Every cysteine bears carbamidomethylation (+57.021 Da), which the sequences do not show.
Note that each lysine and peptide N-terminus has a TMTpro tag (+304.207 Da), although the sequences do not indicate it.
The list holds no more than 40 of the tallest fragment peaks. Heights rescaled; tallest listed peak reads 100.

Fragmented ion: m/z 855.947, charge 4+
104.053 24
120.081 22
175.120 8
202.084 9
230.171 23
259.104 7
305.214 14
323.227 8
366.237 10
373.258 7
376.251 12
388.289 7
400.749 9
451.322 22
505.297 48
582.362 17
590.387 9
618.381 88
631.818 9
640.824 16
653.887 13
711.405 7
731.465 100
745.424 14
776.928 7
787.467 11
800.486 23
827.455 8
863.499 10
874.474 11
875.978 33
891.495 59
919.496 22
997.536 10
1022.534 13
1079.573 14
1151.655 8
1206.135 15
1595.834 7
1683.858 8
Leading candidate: AEILCMGNSFGVSPTMDKEYMK, probability 99%
Elemental formula: C131[13C]21H245N29[15N]6O44S4
Share of listed intensity explained: 78%
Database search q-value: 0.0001
Protein match: Rap guanine nucleotide exchange factor 2 (Rapgef2, Q8CHG7)
Organism: Mus musculus
Precursor neutral mass: 3419.759 Da
Explained peaks: {"104.053": "imm. M", "120.081": "imm. F", "202.084": "int. NS", "259.104": "int. GNS", "305.214": "intact tag", "376.251": "b1", "451.322": "y1", "505.297": "b2", "582.362": "y2", "590.387": "a3", "618.381": "b3", "653.887": "y5²⁺", "711.405": "y6²⁺", "731.465": "b4", "745.424": "y3", "776.928": "y7²⁺", "827.455": "y8²⁺", "863.499": "a5", "874.474": "y4", "875.978": "y9²⁺", "891.495": "b5", "919.496": "y10²⁺", "997.536": "y12²⁺", "1022.534": "b6", "1079.573": "b7"}

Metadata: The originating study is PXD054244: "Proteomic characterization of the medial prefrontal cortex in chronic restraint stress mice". The origin of the sample is Mus musculus. Conditions of this sample: material: medial prefrontal cortex. The enzyme used for digestion was trypsin. Source instrument: Orbitrap Fusion Lumos.